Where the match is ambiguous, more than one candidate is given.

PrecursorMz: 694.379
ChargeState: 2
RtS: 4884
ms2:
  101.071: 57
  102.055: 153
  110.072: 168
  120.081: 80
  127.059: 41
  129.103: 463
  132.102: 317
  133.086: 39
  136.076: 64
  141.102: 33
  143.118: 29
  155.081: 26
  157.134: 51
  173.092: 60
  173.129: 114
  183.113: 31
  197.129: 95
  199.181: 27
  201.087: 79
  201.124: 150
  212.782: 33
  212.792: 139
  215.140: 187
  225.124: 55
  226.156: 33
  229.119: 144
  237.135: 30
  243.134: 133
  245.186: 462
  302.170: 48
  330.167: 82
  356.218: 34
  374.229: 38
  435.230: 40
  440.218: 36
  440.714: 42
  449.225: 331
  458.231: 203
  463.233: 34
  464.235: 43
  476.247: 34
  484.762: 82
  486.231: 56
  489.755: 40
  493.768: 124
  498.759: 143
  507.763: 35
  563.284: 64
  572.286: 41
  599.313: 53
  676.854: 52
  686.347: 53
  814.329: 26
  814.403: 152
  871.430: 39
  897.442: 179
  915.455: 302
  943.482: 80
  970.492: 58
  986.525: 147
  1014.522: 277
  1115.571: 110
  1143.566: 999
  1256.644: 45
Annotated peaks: imm. Q 101.071, imm. E 102.055, y1 132.102, a2 173.092, internal IS-CO 173.129, internal IS-H2O 183.113, b2 201.087, internal IS 201.124, internal EI-CO 215.140, internal EI-H2O 225.124, internal VE 229.119, internal EI 243.134, y2 245.186, internal TVE 330.167, y3-H2O 356.218, y3 374.229, b8-H2O++ 449.225, b8++ 458.231, b4 486.231, b9-H2O++ 498.759, b9++ 507.763, b10-H2O++ 563.284, b10++ 572.286, b5 599.313, b6 686.347, b7 814.403, b8-H2O 897.442, b8 915.455, a9 986.525, b9 1014.522, a10 1115.571, b10 1143.566, b11 1256.644
Putative peptide: AEERISQTVEIL
How sure: confident
Not ruled out: nothing close
Molecular formula: C59H102N16O22
Share of listed intensity explained: 71%
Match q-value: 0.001
Species: Homo sapiens
Neutral mass: 1386.743 Da
Order taken from the database: A1-E2, E3-R4

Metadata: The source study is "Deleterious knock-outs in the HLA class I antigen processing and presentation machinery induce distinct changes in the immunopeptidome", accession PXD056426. This one is from Homo sapiens. Recorded for this sample: strain: HAP1; material: cultured cells; extract: HLA class I immunopeptides (W6/32 immunoprecipitation). Protease digestion: not performed. MS instrument: Q Exactive HF | fragmentation: HCD.